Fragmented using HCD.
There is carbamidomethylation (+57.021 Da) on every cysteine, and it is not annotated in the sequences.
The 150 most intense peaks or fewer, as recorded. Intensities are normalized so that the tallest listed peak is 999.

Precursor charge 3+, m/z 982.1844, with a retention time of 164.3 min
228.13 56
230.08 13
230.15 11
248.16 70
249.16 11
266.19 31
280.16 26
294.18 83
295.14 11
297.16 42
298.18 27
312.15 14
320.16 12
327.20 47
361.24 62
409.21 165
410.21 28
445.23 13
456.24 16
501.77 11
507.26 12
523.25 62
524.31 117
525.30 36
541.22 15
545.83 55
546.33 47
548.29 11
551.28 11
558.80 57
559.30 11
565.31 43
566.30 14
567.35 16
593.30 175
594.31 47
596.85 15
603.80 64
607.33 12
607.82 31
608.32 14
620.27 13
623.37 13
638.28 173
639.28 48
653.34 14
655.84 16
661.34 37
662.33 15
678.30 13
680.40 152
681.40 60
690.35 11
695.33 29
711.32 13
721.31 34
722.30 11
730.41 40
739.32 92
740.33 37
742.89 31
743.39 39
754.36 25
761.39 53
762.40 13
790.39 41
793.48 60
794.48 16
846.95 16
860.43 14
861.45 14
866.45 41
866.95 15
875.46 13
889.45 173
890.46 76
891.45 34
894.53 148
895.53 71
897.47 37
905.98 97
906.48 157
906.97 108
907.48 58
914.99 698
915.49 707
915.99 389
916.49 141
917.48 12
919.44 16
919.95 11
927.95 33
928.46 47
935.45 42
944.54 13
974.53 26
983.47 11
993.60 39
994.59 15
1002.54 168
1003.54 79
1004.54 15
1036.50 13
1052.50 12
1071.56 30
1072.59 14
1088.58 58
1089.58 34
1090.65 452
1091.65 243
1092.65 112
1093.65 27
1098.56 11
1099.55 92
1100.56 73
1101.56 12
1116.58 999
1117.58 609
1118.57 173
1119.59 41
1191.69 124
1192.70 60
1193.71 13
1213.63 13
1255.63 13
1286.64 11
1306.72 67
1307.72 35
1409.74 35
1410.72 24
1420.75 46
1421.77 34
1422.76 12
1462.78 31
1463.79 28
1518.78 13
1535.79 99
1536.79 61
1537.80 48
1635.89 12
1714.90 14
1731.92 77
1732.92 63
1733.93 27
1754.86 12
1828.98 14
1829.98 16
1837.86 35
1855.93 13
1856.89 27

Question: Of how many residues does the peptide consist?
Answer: It has 27 residues.

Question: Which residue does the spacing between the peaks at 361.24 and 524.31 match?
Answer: The spacing comes out at 163.07. That corresponds to tyrosine (Y), residue mass 163.06.

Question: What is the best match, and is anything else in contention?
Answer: NLVEHPAQLNPPVDNDTPVTLGVYLTK, firm, 99%

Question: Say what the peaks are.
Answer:
228.13	b2
230.08	internal-DN
230.15	y2-H2O
248.16	y2
249.16	y2 iso1
280.16	internal-TPV-H2O
294.18	internal-PPV
297.16	b5^2+
298.18	internal-TPV
312.15	internal-PVD
327.20	b3
361.24	y3
409.21	internal-PPVD
410.21	internal-PPVD iso1
445.23	b8^2+
456.24	b4
501.77	b9^2+
523.25	internal-PPVDN
524.31	y4
541.22	internal-PVDND
545.83	y10^2+
546.33	y10^2+ iso1
558.80	b10^2+
559.30	b10^2+ iso1
565.31	a5
567.35	internal-PVTLGV
593.30	b5
594.31	b5 iso1
607.33	b11^2+
623.37	y5
638.28	internal-PPVDND
639.28	internal-PPVDND iso1
655.84	b12^2+
680.40	y6
681.40	y6 iso1
690.35	b6
743.39	b7-H2O
761.39	b7
793.48	y7
794.48	y7 iso1
861.45	a8
866.45	y16^2+
866.95	y16^2+ iso1
889.45	b8
890.46	b8 iso1
891.45	b8 iso2
894.53	y8
895.53	y8 iso1
905.98	y17-H2O^2+
906.48	y17-NH3^2+
906.97	y17-NH3^2+ iso1
907.48	y17-NH3^2+ iso2
914.99	y17^2+
915.49	y17^2+ iso1
915.99	y17^2+ iso2
916.49	y17^2+ iso3
919.44	b17-NH3^2+
927.95	b17^2+
928.46	b17^2+ iso1
993.60	y9
994.59	y9 iso1
1002.54	b9
1003.54	b9 iso1
1004.54	b9 iso2
1088.58	a10
1089.58	a10 iso1
1090.65	y10
1091.65	y10 iso1
1092.65	y10 iso2
1098.56	b10-H2O
1099.55	b10-NH3
1100.56	b10-NH3 iso1
1101.56	b10-NH3 iso2
1116.58	b10
1117.58	b10 iso1
1118.57	b10 iso2
1191.69	y11
1192.70	y11 iso1
1193.71	y11 iso2
1213.63	b11
1306.72	y12
1307.72	y12 iso1
1409.74	b13
1420.75	y13
1518.78	y14-NH3
1535.79	y14
1536.79	y14 iso1
1537.80	y14 iso2
1714.90	y16-NH3
1731.92	y16
1732.92	y16 iso1
1733.93	y16 iso2
1828.98	y17
1829.98	y17 iso1
1837.86	b17-NH3

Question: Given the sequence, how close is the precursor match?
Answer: Error in ppm: -1.0 (calculated m/z 982.1853).